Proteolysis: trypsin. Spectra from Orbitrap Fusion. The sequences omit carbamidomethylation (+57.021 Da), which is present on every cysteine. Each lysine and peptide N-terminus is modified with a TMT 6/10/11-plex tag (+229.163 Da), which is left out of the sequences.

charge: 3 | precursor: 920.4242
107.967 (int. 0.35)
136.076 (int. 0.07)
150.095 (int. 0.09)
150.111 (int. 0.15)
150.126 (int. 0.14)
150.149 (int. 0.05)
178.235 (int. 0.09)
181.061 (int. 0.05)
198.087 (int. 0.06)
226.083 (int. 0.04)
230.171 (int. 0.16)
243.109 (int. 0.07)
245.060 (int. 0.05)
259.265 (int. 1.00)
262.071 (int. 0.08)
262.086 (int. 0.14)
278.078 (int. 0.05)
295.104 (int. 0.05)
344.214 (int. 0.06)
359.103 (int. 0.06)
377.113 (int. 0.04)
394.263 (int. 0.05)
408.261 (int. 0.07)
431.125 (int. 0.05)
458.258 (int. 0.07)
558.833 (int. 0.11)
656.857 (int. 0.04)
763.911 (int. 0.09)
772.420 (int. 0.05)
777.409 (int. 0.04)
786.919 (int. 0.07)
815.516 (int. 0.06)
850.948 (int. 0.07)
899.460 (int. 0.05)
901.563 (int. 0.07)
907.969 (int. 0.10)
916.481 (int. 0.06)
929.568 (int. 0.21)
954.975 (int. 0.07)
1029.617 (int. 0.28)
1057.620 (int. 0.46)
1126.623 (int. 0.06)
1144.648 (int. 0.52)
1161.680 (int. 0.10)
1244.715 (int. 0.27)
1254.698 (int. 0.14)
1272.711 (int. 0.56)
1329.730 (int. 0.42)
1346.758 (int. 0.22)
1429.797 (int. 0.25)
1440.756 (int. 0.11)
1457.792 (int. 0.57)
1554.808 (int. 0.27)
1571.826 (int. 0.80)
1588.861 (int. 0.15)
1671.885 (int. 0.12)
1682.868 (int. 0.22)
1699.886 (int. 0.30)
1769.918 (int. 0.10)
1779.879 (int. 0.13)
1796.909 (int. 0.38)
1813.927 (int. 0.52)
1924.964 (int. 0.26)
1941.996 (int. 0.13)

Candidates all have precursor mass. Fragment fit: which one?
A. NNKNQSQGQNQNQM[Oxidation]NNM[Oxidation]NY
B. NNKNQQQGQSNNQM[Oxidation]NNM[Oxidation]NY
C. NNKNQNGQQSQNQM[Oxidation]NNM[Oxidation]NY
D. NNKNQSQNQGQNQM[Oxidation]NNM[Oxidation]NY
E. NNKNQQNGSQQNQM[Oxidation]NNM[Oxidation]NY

NNKNQSQGQNQNQM[Oxidation]NNM[Oxidation]NY (A). How many b and y ions match? 14 for A, 9 for B, 10 for C, 12 for D and 10 for E.

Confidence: 99%
Interpreted peaks: [(136.076, "immonium Y"), (230.171, "whole tag"), (243.109, "int(NQ)"), (262.086, "int(M[Oxidation]N)"), (344.214, "b1"), (408.261, "b3^2+"), (458.258, "b2"), (656.857, "b8-NH3^2+"), (777.409, "b10-H2O^2+"), (815.516, "b3"), (901.563, "a4"), (929.568, "b4"), (1029.617, "a5"), (1057.620, "b5"), (1144.648, "b6"), (1244.715, "a7"), (1254.698, "b7-H2O"), (1272.711, "b7"), (1329.730, "b8"), (1429.797, "a9"), (1440.756, "b9-NH3"), (1457.792, "b9"), (1554.808, "b10-NH3"), (1571.826, "b10"), (1682.868, "b11-NH3"), (1699.886, "b11"), (1796.909, "b12-NH3"), (1813.927, "b12"), (1924.964, "b13-NH3"), (1941.996, "b13")]